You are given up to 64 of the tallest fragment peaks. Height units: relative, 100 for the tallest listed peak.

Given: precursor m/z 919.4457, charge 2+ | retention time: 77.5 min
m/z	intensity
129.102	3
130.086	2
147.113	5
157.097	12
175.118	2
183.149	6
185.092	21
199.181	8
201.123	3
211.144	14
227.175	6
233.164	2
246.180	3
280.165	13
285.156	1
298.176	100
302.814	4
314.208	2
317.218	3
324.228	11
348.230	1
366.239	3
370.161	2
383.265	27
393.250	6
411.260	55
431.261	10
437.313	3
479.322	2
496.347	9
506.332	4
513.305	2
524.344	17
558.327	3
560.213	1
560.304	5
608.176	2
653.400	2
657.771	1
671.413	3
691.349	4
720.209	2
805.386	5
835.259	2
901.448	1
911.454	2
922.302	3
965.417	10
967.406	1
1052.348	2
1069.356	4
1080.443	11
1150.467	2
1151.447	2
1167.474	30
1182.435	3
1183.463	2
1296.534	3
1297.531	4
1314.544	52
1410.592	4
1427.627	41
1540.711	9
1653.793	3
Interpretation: SPLIIFSDC(+57.02)NMENAVK (0.99)
Formula: C79H128N20O26S2
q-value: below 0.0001
Source protein: 4-trimethylaminobutyraldehyde dehydrogenase (Aldh9a1, Q9JLJ2)
Taxon: Mus musculus
Order not fixed by the main ion series: S1-P2
Annotation: [(129.102, "y1-18"), (130.086, "y1-17"), (147.113, "y1"), (157.097, "a2"), (183.149, "int PL-28"), (185.092, "b2"), (199.181, "int LI-28"), (211.144, "int PL"), (227.175, "int LI"), (246.180, "y2"), (280.165, "b3-18"), (285.156, "int NAV"), (298.176, "b3"), (317.218, "y3"), (324.228, "int PLI"), (383.265, "a4"), (393.250, "b4-18"), (411.260, "b4"), (431.261, "y4"), (437.313, "int PLII"), (496.347, "a5"), (506.332, "b5-18"), (524.344, "b5"), (560.304, "y5"), (653.400, "b6-18"), (657.771, "y11(2+)"), (671.413, "b6"), (691.349, "y6"), (805.386, "y7"), (965.417, "y8"), (1080.443, "y9"), (1167.474, "y10"), (1296.534, "y11-18"), (1314.544, "y11"), (1410.592, "y12-17"), (1427.627, "y12"), (1540.711, "y13"), (1653.793, "y14")]

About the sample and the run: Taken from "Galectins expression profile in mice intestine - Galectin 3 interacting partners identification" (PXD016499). The sample was obtained from Mus musculus. Experimental condition: strain: C57BL/6; material: jejunum enterocytes. Proteins were subjected to digestion with trypsin. Note that fragmentation was by HCD.